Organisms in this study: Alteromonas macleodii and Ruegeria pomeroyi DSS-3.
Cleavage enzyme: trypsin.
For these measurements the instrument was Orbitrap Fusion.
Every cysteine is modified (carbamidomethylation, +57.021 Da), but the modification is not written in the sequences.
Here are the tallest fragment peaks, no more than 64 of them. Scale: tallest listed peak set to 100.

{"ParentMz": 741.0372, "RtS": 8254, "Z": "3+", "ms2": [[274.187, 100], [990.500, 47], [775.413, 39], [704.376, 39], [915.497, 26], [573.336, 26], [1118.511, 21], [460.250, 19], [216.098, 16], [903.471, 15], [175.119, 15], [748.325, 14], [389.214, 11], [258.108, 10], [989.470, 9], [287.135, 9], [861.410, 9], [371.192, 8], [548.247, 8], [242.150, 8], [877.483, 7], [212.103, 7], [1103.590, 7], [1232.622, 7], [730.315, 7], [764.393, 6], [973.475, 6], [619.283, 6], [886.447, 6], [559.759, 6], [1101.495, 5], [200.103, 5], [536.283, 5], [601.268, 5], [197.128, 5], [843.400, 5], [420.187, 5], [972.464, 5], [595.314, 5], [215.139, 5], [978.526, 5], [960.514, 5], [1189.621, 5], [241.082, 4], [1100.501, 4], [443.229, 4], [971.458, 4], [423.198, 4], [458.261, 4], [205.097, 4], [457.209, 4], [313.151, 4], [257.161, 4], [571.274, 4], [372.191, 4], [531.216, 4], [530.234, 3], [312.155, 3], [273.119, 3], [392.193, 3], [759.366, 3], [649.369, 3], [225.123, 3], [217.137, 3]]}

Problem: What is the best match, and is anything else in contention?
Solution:
1. FGSGAQAELQEISQAMLADVR (secure, 99%)

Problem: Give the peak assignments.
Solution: y1 (175.119); y2 (274.187); y3 (389.214); y4 (460.250); y5 (573.336); y6 (704.376); y7 (775.413); y8 (903.471); y9 (990.500); y10 (1103.590); y11 (1232.622); b2 (205.097); b5 (420.187); b6 (548.247); b7 (619.283); b8 (748.325); b9 (861.410); b10 (989.470); b11 (1118.511); y2-NH3 (257.161); y3-NH3 (372.191); y4-NH3 (443.229); y8-NH3 (886.447); y9-NH3 (973.475); b6-H2O (530.234); b6-NH3 (531.216); b7-H2O (601.268); b8-H2O (730.315); b9-H2O (843.400); b10-H2O (971.458); b11-H2O (1100.501); a5 (392.193); internal AQ (200.103); internal SQ (216.098); internal LQ (242.150); internal QE (258.108); internal GSGA (273.119); internal SQA (287.135); internal ELQ (371.192); b10-H2O isotope (972.464); b11-H2O isotope (1101.495)

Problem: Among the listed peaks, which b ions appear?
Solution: b2, b5, b6, b7, b8, b9, b10 and b11.

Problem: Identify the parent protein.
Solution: Tellurite resistance protein (SPO2986, Q5LP64, Ruegeria pomeroyi), residues 63 to 83.